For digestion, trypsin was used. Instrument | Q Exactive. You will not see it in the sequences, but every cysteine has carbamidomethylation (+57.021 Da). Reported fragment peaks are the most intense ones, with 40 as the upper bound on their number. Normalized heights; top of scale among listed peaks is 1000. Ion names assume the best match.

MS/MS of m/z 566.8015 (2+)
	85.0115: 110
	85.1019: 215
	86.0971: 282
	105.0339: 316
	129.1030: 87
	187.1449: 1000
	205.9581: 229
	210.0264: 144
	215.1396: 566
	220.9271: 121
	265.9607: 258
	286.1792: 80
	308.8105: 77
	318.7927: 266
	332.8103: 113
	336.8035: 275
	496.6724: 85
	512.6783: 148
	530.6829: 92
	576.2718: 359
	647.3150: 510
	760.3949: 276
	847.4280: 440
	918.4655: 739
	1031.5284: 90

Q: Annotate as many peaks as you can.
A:
y5 576.2718
y6 +A 647.3150
y7 +L 760.3949
y8 +S 847.4280
y9 +A 918.4655
b2 +TL 215.1396
b3 +A 286.1792
a2 187.1449
imm(L/I) 86.0971

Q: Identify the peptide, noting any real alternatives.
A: TLASLAGQSER [99%]